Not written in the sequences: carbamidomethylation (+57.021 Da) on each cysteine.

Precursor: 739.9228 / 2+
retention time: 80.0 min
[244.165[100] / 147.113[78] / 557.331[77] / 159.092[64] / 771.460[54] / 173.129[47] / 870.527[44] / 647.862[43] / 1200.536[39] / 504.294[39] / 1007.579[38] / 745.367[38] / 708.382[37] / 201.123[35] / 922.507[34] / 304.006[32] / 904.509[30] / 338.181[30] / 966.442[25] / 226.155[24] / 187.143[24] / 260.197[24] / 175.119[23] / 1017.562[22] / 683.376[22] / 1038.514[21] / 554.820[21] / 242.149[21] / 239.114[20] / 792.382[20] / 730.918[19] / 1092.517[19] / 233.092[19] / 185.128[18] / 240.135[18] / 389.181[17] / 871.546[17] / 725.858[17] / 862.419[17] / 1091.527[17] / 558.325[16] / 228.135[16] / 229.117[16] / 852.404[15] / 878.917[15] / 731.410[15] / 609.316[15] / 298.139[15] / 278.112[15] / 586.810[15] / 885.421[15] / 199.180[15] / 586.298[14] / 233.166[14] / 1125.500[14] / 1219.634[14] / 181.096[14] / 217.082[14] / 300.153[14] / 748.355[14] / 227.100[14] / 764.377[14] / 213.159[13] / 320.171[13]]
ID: IAWTHVTIPEALK (confidence 0.99)
Modified residues: none; Formula: C70H111N17O18; Matched intensity: 52%; Bond coverage: 9 of 12; Taxon: Bos taurus; Residues whose order the peaks leave open: T7-I8, P9-A11
Annotation: 147.113 y1, 159.092 imm(W), 173.129 internal VT-CO, 185.128 b2, 201.123 internal VT, 227.100 internal PE, 239.114 internal TH, 260.197 y2, 298.139 internal PEA, 320.171 internal THV-H2O, 338.181 internal THV, 504.294 y9 2+, 554.820 y10 2+, 557.331 y5, 609.316 b5, 647.862 y11 2+, 683.376 y12 2+, 708.382 b6, 730.918 precursor-H2O 2+, 731.410 precursor-NH3 2+, 771.460 y7, 870.527 y8, 904.509 b8-H2O, 922.507 b8, 1007.579 y9, 1219.634 b11

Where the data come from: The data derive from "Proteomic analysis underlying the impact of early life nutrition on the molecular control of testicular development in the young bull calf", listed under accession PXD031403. Biological source: Bos taurus. The sample: material: testes parenchyma. Digestion: trypsin. MS/MS on Q Exactive, fragmentation by HCD.